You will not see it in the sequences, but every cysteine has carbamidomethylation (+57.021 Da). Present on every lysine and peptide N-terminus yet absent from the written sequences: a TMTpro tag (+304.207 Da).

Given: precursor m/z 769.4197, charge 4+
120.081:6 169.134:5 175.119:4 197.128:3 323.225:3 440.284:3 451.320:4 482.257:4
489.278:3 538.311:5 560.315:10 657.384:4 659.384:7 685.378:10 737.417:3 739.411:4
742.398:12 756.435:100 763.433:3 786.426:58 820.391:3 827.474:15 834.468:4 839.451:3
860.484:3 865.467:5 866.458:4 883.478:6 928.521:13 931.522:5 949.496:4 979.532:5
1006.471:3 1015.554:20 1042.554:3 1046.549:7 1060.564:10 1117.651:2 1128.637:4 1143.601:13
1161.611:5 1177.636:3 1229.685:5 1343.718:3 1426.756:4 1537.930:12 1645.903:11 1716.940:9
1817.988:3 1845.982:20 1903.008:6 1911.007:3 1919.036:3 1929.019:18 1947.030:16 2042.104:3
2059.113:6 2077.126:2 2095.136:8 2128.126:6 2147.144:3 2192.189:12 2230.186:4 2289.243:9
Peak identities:
* 756.435 = y7
* 1845.982 = b14
* 1015.554 = y10
* 1929.019 = b15-H2O
* 1947.030 = b15
* 827.474 = y8
* 928.521 = y9
* 1645.903 = b12
* 560.315 = y5
* 1716.940 = b13
* 659.384 = y6
* 120.081 = F immonium
* 1229.685 = y12
* 169.134 = PV-CO internal
* 1128.637 = y11
* 739.411 = y7-NH3
* 2230.186 = b18-H2O
* 175.119 = y1
* 1817.988 = a14
* 2147.144 = b17
* 2042.104 = b16-H2O
* 1919.036 = a15
* 489.278 = y4
* 197.128 = PV internal
Interpretation: RPLGNFTPPPTYAETLSTAPVASQVR (0.90)
Elemental formula: C132[13C]7H221N35[15N]2O41
Precursor error: -0.8 ppm
Share of listed intensity explained: 52%
Bond coverage: 12 of 25
Taxon: Rattus norvegicus
Stretches of unproven order: R1-Y12, S23-V25

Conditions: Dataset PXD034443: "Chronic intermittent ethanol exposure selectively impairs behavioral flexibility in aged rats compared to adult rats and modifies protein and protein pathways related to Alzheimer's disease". Species: Rattus norvegicus. Sample details: material: hippocampus; time: young adult (8 weeks old at start); tmt mix: ethanol gavage and water gavage rats; fraction: 9. Protein cleavage by trypsin. Note that the instrument was Q Exactive HF.